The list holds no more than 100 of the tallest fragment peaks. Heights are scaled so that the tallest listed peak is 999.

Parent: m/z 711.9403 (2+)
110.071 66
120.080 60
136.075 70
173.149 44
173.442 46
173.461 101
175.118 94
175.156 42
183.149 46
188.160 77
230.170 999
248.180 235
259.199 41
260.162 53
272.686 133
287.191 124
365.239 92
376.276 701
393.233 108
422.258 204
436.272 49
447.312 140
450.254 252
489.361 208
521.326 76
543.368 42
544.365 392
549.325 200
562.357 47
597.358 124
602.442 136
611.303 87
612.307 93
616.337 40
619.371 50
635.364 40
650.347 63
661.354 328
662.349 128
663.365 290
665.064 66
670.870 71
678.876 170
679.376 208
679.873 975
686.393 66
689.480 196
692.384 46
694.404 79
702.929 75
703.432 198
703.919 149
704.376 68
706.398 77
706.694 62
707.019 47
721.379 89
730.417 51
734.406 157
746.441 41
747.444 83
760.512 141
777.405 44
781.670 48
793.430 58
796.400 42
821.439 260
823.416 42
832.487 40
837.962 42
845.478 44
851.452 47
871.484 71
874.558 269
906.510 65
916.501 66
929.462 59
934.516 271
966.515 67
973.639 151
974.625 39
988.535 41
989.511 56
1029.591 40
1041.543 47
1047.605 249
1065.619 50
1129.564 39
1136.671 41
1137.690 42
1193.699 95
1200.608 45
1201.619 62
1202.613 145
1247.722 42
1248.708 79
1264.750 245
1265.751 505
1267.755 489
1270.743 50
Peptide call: [+229.1629]-GYVNASLIK[+229.1629]
Estimated probability: 0.99
Modified residues: a TMT 6/10/11-plex tag on the N-terminus and a TMT 6/10/11-plex tag on K9 | Molecular formula: C60[13C]8H113N13[15N]2O17 | Precursor mass error: +0.9 ppm | Explained intensity: 41% | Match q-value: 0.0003
Fragment assignments:
136.075 imm. Y
230.170 whole tag
259.199 a1
287.191 b1
376.276 y1
422.258 a2
450.254 b2
489.361 y2
521.326 a3
549.325 b3
602.442 y3
663.365 b4
689.480 y4
702.929 p-H2O^2
703.432 p-NH3^2
734.406 b5
760.512 y5
821.439 b6
874.558 y6
916.501 b7-H2O
934.516 b7
973.639 y7
1029.591 b8-H2O
1047.605 b8
1136.671 y8

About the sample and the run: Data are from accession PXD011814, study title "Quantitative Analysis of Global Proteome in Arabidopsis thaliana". The sample analysed here came from Arabidopsis thaliana. Recorded for this sample: material: seedling. The enzyme used for digestion was trypsin. Measured on Q Exactive (HCD).